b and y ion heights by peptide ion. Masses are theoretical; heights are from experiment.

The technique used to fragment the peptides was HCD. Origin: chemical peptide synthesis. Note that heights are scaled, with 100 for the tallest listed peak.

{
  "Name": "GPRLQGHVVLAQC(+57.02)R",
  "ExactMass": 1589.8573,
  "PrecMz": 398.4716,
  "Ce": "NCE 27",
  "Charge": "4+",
  "mz": [175.119,232.108,267.626,335.150,373.703,423.237,463.208,472.775,529.317,534.245,552.325,564.835,609.347,647.329,746.398,845.466],
  "intensity": [8,2,1,41,59,94,44,100,40,17,1,8,2,4,11,3],
  "annotation": ["y(1)","y(3)(2+)","y(4)(2+)","y(2)","y(6)(2+)","y(7)(2+)","y(3)","b(9)(2+)","b(10)(2+)","y(4)","b(5)","b(11)(2+)","b(6)","y(5)","y(6)","y(7)"]
}

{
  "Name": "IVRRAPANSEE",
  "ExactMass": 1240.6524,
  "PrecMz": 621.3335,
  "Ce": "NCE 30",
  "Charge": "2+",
  "mz": [148.060,213.160,277.103,364.135,369.261,382.748,439.770,478.178,515.257,525.362,547.807,564.791,596.399,646.268,717.305,873.406],
  "intensity": [13,10,6,8,6,7,14,4,9,12,100,5,13,34,13,10],
  "annotation": ["y(1)","b(2)","y(2)","y(3)","b(3)","b(7)(2+)","b(8)(2+)","y(4)","y(9)(2+)","b(4)","b(10)(2+)","y(10)(2+)","b(5)","y(6)","y(7)","y(8)"]
}

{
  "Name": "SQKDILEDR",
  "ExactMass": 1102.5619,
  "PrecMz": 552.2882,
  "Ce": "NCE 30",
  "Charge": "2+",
  "mz": [175.119,216.098,290.146,343.198,344.193,419.188,444.743,459.220,508.772,532.273,572.304,645.357,685.388,760.384,814.430,888.479,929.457],
  "intensity": [34,48,25,1,3,19,68,21,5,38,10,47,8,100,3,84,4],
  "annotation": ["y(1)","b(2)","y(2)","b(6)(2+)","b(3)","y(3)","y(7)(2+)","b(4)","y(8)(2+)","y(4)","b(5)","y(5)","b(6)","y(6)","b(7)","y(7)","b(8)"]
}

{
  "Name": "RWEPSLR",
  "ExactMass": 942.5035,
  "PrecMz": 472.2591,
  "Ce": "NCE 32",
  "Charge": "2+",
  "mz": [175.119,285.145,288.203,343.188,375.235,601.330,656.315,769.399,787.410],
  "intensity": [100,2,9,3,3,20,43,36,59],
  "annotation": ["y(1)","b(4)(2+)","y(2)","b(2)","y(3)","y(5)","b(5)","b(6)","y(6)"]
}

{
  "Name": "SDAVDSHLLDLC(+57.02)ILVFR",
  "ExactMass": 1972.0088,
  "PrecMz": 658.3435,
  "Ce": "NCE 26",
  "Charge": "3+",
  "mz": [175.119,203.066,267.674,274.103,322.187,324.216,356.648,373.172,404.231,421.256,460.773,527.246,534.340,583.788,647.424,663.803,699.900,720.345,743.416,800.929,807.455,825.374,850.464,885.982,920.539,938.458,943.496,1035.566,1053.485,1148.650,1166.569,1261.734,1326.599],
  "intensity": [6,34,2,29,22,2,2,6,9,48,3,13,100,7,68,12,3,3,9,45,51,11,34,59,8,13,9,19,39,12,27,3,15],
  "annotation": ["y(1)","b(2)","y(4)(2+)","b(3)","y(2)","y(5)(2+)","b(7)(2+)","b(4)","y(6)(2+)","y(3)","y(7)(2+)","b(10)(2+)","y(4)","b(11)(2+)","y(5)","b(12)(2+)","y(11)(2+)","b(13)(2+)","y(12)(2+)","y(13)(2+)","y(6)","b(8)","y(14)(2+)","y(15)(2+)","y(7)","b(9)","y(16)(2+)","y(8)","b(10)","y(9)","b(11)","y(10)","b(12)"]
}

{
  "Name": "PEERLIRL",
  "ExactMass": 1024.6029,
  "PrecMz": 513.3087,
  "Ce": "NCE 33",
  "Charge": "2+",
  "mz": [132.102,227.103,288.203,335.740,400.261,401.287,447.761,464.782,512.246,514.371,625.330,738.414],
  "intensity": [5,11,4,21,100,6,30,5,6,6,4,11],
  "annotation": ["y(1)","b(2)","y(2)","y(5)(2+)","y(6)(2+)","y(3)","b(7)(2+)","y(7)(2+)","b(4)","y(4)","b(5)","b(6)"]
}

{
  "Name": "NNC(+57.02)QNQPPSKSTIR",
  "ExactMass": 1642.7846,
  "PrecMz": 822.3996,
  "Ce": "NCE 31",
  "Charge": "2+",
  "mz": [175.119,389.124,476.283,517.182,631.225,708.357,759.284,788.462,885.515,1013.574,1127.617,1255.675],
  "intensity": [8,9,12,4,3,9,11,14,100,11,15,4],
  "annotation": ["y(1)","b(3)","y(4)","b(4)","b(5)","y(12)(2+)","b(6)","y(7)","y(8)","y(9)","y(10)","y(11)"]
}

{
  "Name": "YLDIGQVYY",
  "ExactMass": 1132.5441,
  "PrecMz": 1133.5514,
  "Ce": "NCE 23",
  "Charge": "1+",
  "mz": [277.155,345.145,392.182,444.213,505.266,562.287,572.271,629.293,690.346,742.377,789.414,857.404,952.477],
  "intensity": [1,4,10,3,7,5,7,9,38,9,100,5,35],
  "annotation": ["b(2)","y(2)","b(3)","y(3)","b(4)","b(5)","y(4)","y(5)","b(6)","y(6)","b(7)","y(7)","b(8)"]
}

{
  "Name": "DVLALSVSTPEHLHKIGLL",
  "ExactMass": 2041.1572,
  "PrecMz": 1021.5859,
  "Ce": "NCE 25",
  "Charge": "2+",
  "mz": [215.103,328.187,399.224,415.292,512.308,543.386,599.340,629.369,672.885,698.408,722.420,750.396,765.936,785.440,793.529,814.444,822.478,857.996,870.986,899.497,914.538,956.039,964.072,1156.684,1249.642,1257.731,1344.763,1362.726,1443.832,1499.785,1530.864],
  "intensity": [12,39,81,5,36,29,19,2,2,5,6,2,19,11,9,48,25,21,100,30,22,98,12,54,4,13,36,7,7,5,11],
  "annotation": ["b(2)","b(3)","b(4)","y(4)","b(5)","y(5)","b(6)","y(11)(2+)","y(12)(2+)","b(7)","y(13)(2+)","b(14)(2+)","y(14)(2+)","b(8)","y(7)","b(15)(2+)","y(15)(2+)","y(16)(2+)","b(16)(2+)","b(17)(2+)","y(17)(2+)","b(18)(2+)","y(18)(2+)","y(10)","b(12)","y(11)","y(12)","b(13)","y(13)","b(14)","y(14)"]
}

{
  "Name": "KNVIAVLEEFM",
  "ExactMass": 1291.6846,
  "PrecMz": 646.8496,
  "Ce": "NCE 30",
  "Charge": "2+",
  "mz": [150.058,297.127,369.747,426.169,434.269,455.298,498.790,526.335,555.212,572.324,625.403,668.296,738.487,867.530,996.572,1143.641],
  "intensity": [60,100,6,10,8,25,6,31,6,8,52,15,35,38,96,19],
  "annotation": ["y(1)","y(2)","b(7)(2+)","y(3)","b(8)(2+)","b(4)","b(9)(2+)","b(5)","y(4)","b(10)(2+)","b(6)","y(5)","b(7)","b(8)","b(9)","b(10)"]
}

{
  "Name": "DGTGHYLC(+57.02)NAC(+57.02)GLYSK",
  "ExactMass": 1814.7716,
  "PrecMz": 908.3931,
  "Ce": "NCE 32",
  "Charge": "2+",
  "mz": [147.113,173.056,234.145,274.103,397.208,468.184,509.706,510.292,545.225,567.314,625.240,631.247,653.751,710.293,727.344,743.334,744.331,771.845,798.381,822.369,850.880,904.362,912.424,1018.405,1072.455,1089.442,1185.539,1249.472,1306.494,1348.602,1419.578,1485.661,1582.641],
  "intensity": [35,3,100,3,87,81,9,12,21,35,3,80,12,4,34,30,54,12,19,5,29,19,19,15,50,33,59,10,28,49,24,5,7],
  "annotation": ["y(1)","b(2)","y(2)","b(3)","y(3)","b(5)","b(9)(2+)","y(4)","b(10)(2+)","y(5)","b(11)(2+)","b(6)","b(12)(2+)","b(13)(2+)","y(6)","y(12)(2+)","b(7)","y(13)(2+)","y(7)","y(14)(2+)","y(15)(2+)","b(8)","y(8)","b(9)","y(9)","b(10)","y(10)","b(11)","b(12)","y(11)","b(13)","y(12)","b(14)"]
}

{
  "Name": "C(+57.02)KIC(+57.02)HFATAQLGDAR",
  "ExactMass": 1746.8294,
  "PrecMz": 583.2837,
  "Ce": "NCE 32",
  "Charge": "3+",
  "mz": [175.119,246.156,289.133,350.157,361.183,402.217,418.204,423.691,459.210,509.733,531.289,545.252,562.248,593.802,609.281,659.347,673.817,699.307,730.384,794.407,831.432,846.375,902.469,917.412,1018.460,1049.537,1089.497,1217.555],
  "intensity": [9,100,10,26,3,8,39,25,25,15,43,12,3,11,15,43,9,35,46,2,54,3,48,7,3,17,7,5],
  "annotation": ["y(1)","y(2)","b(2)","b(5)(2+)","y(3)","b(3)","y(4)","b(6)(2+)","b(7)(2+)","b(8)(2+)","y(5)","b(9)(2+)","b(4)","y(11)(2+)","b(10)(2+)","y(6)","y(12)(2+)","b(5)","y(7)","y(14)(2+)","y(8)","b(6)","y(9)","b(7)","b(8)","y(10)","b(9)","b(10)"]
}

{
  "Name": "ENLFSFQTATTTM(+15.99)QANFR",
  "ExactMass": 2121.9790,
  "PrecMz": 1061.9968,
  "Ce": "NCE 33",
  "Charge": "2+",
  "mz": [175.119,244.093,322.187,357.177,436.230,504.245,507.267,591.277,635.326,693.328,782.361,883.409,967.452,984.457,1085.504,1156.542,1257.589,1385.648,1619.748],
  "intensity": [35,100,14,78,27,12,22,5,19,5,15,20,4,32,52,41,58,29,14],
  "annotation": ["y(1)","b(2)","y(2)","b(3)","y(3)","b(4)","y(4)","b(5)","y(5)","y(12)(2+)","y(6)","y(7)","b(8)","y(8)","y(9)","y(10)","y(11)","y(12)","y(14)"]
}